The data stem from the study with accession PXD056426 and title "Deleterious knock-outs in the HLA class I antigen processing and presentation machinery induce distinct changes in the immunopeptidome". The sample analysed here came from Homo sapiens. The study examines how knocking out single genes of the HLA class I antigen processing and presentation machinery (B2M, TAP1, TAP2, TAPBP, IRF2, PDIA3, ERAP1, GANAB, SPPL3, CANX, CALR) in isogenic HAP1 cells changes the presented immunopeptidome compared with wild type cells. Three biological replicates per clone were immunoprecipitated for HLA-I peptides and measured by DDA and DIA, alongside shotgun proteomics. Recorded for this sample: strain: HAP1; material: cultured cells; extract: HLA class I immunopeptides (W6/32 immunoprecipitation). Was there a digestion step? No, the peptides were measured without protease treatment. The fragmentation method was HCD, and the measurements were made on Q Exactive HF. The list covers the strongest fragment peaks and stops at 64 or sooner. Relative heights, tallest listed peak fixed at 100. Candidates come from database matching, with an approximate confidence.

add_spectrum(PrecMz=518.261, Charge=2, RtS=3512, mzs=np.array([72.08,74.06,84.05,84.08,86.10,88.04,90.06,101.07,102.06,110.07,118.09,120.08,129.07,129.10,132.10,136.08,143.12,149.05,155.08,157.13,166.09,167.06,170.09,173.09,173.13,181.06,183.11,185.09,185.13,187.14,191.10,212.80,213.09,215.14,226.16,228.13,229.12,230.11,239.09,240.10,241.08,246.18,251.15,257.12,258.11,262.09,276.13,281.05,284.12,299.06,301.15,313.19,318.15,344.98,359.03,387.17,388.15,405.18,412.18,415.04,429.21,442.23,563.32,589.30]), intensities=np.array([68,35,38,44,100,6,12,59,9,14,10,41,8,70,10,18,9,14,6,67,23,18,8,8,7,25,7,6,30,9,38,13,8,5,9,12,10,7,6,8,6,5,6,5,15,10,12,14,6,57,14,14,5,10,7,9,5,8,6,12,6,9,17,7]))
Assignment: ALQEFQQTA
Estimated confidence: 0.99
Other contenders: none
Molecular formula: C45H70N12O16 | Monoisotopic mass: 1034.5033 Da | Backbone bonds with an ion: 6 of 8 | From protein: Transcriptional regulator QRICH1 (QRICH1, Q2TAL8) | Residues: 41-49 | Organism: Homo sapiens
Identified fragments: y1 at 90.06 | y2 at 191.10 | b2 at 185.13 | b3 at 313.19 | b4 at 442.23 | b5 at 589.30 | y2-H2O at 173.09 | y3-H2O at 301.15 | y4-H2O at 429.21 | a2 at 157.13 | internal-QEF-H2O at 387.17 | internal-QEF at 405.18 | T immonium at 74.06 | E-H2O immonium at 84.05 | L/I immonium at 86.10 | Q immonium at 101.07 | E immonium at 102.06 | F immonium at 120.08